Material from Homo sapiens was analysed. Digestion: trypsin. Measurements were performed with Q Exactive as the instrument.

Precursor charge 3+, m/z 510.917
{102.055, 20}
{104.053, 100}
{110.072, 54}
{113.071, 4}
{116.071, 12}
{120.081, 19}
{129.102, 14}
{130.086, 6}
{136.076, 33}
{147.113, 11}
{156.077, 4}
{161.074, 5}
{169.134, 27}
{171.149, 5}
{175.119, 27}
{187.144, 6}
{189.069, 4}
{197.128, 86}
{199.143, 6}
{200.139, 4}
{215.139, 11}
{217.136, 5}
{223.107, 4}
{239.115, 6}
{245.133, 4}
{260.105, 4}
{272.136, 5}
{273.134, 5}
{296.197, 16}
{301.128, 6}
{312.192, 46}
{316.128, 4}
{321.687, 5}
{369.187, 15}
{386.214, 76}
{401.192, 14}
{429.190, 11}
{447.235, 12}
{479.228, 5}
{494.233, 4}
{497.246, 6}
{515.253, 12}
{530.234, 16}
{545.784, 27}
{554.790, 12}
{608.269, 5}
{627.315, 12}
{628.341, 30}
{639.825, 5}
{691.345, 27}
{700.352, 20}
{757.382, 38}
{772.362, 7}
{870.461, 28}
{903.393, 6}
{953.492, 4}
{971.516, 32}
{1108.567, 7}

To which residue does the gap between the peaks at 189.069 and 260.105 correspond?
Taking the difference yields 71.036, in agreement with alanine (A), residue mass 71.037.

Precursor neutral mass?
With 1.00728 as the proton mass, (m/z − 1.00728) × 3 = 1529.729 Da.

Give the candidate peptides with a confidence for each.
{"MGAYHTIELEPNR": "99%"}

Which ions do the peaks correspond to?
175.119 y1+, 386.214 y3+, 515.253 y4+, 628.341 y5+, 757.382 y6+, 870.461 y7+, 971.516 y8+, 1108.567 y9+, 554.790 y9++, 700.352 y12++, 189.069 b2+, 260.105 b3+, 903.393 b8+, 272.136 y2-NH3+, 369.187 y3-NH3+, 497.246 y4-H2O+, 545.784 y9-H2O++, 627.315 y10-H2O++, 691.345 y12-H2O++, 161.074 a2+, 187.144 internal TI-CO, 197.128 internal TI-H2O, 215.139 internal TI, 239.115 internal HT, 273.134 internal YH-CO, 301.128 internal YH, 429.190 internal GAYH, 102.055 imm(E), 104.053 imm(M), 110.072 imm(H), 136.076 imm(Y)

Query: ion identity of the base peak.
Ion: imm(M). m/z: 104.053. Corresponds to the immonium ion of methionine.

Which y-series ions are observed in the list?
y1, y3, y4, y5, y6, y7, y8, y9 and y12.

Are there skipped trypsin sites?
None present.